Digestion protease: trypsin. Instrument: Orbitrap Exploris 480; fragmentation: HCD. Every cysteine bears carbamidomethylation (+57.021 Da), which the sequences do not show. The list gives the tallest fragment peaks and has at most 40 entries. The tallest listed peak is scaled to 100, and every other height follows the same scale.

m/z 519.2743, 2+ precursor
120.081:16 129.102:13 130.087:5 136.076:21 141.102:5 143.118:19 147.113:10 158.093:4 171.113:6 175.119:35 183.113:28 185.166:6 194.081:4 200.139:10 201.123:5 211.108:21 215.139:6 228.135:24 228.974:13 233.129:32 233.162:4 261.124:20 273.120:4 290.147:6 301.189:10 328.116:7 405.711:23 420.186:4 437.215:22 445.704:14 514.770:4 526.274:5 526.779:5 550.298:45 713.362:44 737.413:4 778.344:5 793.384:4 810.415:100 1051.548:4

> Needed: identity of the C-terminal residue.
R = arginine.

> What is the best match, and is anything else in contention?
LNPYIFDR
Match confidence: firm, 99%

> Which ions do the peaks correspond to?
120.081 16 imm(F)
129.102 13 unassigned
130.087 5 unassigned
136.076 21 imm(Y)
141.102 5 unassigned
143.118 19 unassigned
147.113 10 unassigned
158.093 4 y(1)-NH3
171.113 6 unassigned
175.119 35 y(1)
183.113 28 unassigned
185.166 6 unassigned
194.081 4 unassigned
200.139 10 a(2)
201.123 5 unassigned
211.108 21 b(2)-NH3
215.139 6 unassigned
228.135 24 b(2)
228.974 13 unassigned
233.129 32 int. PY-CO
233.162 4 unassigned
261.124 20 int. PY
273.120 4 y(2)-NH3
290.147 6 y(2)
301.189 10 unassigned
328.116 7 unassigned
405.711 23 y(6)++
420.186 4 y(3)-NH3
437.215 22 y(3)
445.704 14 unassigned
514.770 4 unassigned
526.274 5 unassigned
526.779 5 unassigned
550.298 45 y(4)
713.362 44 y(5)
737.413 4 unassigned
778.344 5 unassigned
793.384 4 y(6)-NH3
810.415 100 y(6)
1051.548 4 unassigned